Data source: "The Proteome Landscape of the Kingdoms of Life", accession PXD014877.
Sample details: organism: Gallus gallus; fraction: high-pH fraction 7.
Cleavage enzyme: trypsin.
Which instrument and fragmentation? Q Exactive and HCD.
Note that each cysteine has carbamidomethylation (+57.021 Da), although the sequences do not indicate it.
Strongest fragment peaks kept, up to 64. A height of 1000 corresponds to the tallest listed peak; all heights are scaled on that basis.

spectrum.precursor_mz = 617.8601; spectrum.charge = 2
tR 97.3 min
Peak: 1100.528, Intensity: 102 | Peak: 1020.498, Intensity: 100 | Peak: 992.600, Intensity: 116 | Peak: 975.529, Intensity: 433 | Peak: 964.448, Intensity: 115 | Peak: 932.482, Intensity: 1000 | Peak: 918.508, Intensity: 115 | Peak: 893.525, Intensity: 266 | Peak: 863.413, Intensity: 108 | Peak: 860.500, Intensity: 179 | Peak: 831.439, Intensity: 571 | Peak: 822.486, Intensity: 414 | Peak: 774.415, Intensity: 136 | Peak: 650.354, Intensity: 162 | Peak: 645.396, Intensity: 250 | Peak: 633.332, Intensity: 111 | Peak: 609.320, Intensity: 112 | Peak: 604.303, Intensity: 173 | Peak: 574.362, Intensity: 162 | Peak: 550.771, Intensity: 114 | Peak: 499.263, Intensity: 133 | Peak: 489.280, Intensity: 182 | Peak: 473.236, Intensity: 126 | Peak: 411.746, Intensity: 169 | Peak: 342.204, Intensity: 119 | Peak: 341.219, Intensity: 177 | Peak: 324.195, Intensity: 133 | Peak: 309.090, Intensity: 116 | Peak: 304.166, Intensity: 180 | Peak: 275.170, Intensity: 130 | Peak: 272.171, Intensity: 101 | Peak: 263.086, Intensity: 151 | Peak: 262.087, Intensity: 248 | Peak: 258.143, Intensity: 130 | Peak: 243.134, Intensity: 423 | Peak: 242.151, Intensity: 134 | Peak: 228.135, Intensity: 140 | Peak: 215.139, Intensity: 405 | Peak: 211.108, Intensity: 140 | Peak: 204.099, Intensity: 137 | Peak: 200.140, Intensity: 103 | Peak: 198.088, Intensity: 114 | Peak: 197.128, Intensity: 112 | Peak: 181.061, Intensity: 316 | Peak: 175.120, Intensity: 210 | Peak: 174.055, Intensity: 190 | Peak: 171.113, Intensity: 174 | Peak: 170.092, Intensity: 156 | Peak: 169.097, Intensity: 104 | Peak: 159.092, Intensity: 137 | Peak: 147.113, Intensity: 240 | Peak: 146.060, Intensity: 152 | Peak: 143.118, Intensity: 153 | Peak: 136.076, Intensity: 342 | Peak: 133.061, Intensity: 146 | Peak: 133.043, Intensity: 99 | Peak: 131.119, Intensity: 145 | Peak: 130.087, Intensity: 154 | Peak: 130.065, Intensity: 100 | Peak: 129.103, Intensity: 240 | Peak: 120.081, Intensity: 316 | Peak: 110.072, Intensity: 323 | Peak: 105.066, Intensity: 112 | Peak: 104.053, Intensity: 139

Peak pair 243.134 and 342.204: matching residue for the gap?
The residue mass of valine (V) is 99.068, which matches the gap of 99.070.

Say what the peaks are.
147.113 y1 +K, 499.263 y4 +HTN, 822.486 y7 +PLL, 411.746 y7^2, 893.525 y8 +A, 992.600 y9 +V, 243.134 b2 +EL, 342.204 b3 +V, 129.103 y1-H2O, 130.087 y1-NH3, 324.195 b3-H2O, 215.139 a2, 110.072 imm. H

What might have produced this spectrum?
1) ELVAPLLHTNK	very strong, 99%

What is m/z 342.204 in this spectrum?
m/z 342.204 represents b3, namely the first 3 residues (ELV), charge 1+.